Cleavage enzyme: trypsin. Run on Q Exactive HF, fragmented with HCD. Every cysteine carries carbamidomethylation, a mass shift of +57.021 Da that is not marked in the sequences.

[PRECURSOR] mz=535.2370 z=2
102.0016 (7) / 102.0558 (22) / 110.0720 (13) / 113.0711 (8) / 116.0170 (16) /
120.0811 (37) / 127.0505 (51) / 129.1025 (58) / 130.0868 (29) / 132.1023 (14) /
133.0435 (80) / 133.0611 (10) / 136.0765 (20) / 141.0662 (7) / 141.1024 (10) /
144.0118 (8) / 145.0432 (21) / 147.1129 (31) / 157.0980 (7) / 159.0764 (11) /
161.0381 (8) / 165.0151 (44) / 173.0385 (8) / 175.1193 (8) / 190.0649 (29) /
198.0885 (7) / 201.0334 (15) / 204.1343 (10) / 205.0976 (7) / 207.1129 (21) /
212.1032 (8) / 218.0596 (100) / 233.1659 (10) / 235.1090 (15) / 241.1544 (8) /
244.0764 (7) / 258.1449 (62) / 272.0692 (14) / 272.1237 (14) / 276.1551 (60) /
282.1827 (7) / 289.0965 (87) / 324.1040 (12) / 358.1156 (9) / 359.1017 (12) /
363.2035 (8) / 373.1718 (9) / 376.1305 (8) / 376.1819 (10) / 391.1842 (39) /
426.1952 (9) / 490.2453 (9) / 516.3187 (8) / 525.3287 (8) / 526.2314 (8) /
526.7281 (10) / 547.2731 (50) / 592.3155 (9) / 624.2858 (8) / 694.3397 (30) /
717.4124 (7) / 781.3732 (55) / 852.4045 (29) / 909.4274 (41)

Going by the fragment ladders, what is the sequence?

Converting the precursor at m/z 535.2370 (2+) to neutral mass gives 1068.459 Da.

The y ions, taken from the C-terminus, build up from water plus a proton (19.018):
y1 147.1129: +128.0951 = K
y2 276.1551: +129.0422 = E
y3 391.1842: +115.0291 = D
y4 490.2453: +99.0611 = V
y5 547.2731: +57.0278 = G
y6 694.3397: +147.0666 = F
y7 781.3732: +87.0335 = S
y8 852.4045: +71.0313 = A
y9 909.4274: +57.0229 = G
Last y ion to MH+: 160.04 = C(+57.02)

b ladder (N-terminus first), start = proton (1.007):
b2 218.0596: +217.0523 = a gap, perhaps C(+57.02) + G
b3 289.0965: +71.0369 = A
b4 376.1305: +87.0340 = S

The peptide that matches is CGASFGVDEK, with a calculated mass of 1068.455 Da.

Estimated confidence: secure
Assigned peaks: immonium E at 102.0558, immonium F at 120.0811, y1-H2O at 129.1025, y1-NH3 at 130.0868, a1 at 133.0435, internal AS-H2O at 141.0662, y1 at 147.1129, internal GV at 157.0980, internal AS at 159.0764, a2 at 190.0649, internal FG at 205.0976, internal SF-CO at 207.1129, b2 at 218.0596, internal SF at 235.1090, y2-H2O at 258.1449, internal GVD at 272.1237, y2 at 276.1551, b3 at 289.0965, b4-H2O at 358.1156, y3-H2O at 373.1718, b4 at 376.1305, y3 at 391.1842, y4 at 490.2453, precursor-H2O²⁺ at 526.2314, precursor-H2O²⁺ iso1 at 526.7281, y5 at 547.2731, y6 at 694.3397, y7 at 781.3732, y8 at 852.4045, y9 at 909.4274